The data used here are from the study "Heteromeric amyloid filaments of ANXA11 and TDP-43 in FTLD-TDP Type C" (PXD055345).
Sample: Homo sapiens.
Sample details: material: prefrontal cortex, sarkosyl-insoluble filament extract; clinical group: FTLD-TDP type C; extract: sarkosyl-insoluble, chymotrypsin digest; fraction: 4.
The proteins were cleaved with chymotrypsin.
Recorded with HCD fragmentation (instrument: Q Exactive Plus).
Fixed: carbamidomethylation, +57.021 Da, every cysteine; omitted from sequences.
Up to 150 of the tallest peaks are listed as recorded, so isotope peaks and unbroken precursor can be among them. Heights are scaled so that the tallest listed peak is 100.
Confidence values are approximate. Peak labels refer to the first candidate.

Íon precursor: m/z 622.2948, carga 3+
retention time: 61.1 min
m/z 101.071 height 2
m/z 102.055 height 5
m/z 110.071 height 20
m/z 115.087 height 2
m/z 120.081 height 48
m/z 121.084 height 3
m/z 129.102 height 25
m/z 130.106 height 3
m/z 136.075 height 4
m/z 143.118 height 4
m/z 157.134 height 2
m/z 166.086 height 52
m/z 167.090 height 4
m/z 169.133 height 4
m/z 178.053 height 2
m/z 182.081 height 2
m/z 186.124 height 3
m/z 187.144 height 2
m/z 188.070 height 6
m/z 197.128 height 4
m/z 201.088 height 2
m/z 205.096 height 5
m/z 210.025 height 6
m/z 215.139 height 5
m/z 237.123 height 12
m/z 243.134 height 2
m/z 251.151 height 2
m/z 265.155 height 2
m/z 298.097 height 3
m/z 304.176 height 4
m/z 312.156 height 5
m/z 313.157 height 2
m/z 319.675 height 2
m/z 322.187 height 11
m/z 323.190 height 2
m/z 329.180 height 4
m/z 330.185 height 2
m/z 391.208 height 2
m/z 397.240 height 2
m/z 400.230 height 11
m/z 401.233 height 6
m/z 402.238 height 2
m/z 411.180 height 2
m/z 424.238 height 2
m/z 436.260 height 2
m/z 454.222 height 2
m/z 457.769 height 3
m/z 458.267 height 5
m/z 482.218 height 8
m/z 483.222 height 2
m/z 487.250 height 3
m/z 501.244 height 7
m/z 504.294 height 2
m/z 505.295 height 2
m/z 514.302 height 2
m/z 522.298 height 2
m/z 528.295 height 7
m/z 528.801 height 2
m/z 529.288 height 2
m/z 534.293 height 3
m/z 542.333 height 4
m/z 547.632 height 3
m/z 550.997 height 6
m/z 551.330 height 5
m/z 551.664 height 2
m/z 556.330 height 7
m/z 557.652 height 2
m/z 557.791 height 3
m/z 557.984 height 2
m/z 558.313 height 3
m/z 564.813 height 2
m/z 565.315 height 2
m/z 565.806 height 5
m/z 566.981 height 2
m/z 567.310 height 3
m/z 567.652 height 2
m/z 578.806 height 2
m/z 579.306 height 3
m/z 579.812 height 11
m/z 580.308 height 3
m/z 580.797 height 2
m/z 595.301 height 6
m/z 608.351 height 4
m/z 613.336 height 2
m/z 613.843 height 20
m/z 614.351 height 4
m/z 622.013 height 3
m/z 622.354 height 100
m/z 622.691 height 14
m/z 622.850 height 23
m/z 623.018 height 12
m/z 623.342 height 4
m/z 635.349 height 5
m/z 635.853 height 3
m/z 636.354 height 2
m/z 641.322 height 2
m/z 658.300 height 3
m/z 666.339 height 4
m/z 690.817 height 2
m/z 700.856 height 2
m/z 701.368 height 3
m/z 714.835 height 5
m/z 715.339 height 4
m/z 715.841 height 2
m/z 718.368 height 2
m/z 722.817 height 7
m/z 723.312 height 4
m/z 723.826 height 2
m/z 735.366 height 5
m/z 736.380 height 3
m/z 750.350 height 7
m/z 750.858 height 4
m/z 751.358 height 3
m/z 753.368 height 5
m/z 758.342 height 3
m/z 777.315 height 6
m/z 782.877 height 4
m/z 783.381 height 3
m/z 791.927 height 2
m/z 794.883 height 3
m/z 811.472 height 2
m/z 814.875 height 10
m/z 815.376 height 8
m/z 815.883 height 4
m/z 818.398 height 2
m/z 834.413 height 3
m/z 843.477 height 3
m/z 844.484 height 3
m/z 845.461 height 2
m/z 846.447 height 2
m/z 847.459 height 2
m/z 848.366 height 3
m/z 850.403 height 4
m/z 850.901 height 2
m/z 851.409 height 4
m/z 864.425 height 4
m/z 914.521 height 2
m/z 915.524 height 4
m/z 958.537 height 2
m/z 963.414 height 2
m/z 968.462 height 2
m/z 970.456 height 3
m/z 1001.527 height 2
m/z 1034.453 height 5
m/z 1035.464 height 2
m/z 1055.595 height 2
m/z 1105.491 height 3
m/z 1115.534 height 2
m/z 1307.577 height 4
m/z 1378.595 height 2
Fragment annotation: 166.086 y1 +F, 237.123 y2 +A, 322.187 b3 +ALH, 482.218 b4 +C, 595.301 b5 +I, 666.339 b6 +A, 753.368 b7 +S, 641.322 b12 2+, 714.835 b13 2+ +M(ox), 750.350 b14 2+ +A, 814.875 b15 2+ +E, 850.403 b16 2+ +A, 304.176 b3-H2O, 735.366 b7-H2O, 157.134 a2, 454.222 a4, 567.310 a5, 400.230 internal-VGSR, 411.180 internal-LHC, 102.055 E immonium, 110.071 H immonium, 120.081 F immonium, 121.084 F immonium 13C, 167.090 y1 13C, 323.190 b3 13C, 401.233 internal-VGSR 13C, 402.238 internal-VGSR 13C2, 483.222 b4 13C, 715.339 b13 2+ 13C, 715.841 b13 2+ 13C2, 750.858 b14 2+ 13C, 751.358 b14 2+ 13C2, 815.376 b15 2+ 13C, 815.883 b15 2+ 13C2, 850.901 b16 2+ 13C, 851.409 b16 2+ 13C2
Possible identities:
#1 ALHCIASVGSREM(ox)AEAF (prob. 0.99)
Formula: C78H125N23O26S2
Error: +1.0 ppm
Share of listed intensity explained: 34%
Bond coverage: 10 of 16
Order not shown by the fragments: A1-H3, V8-E12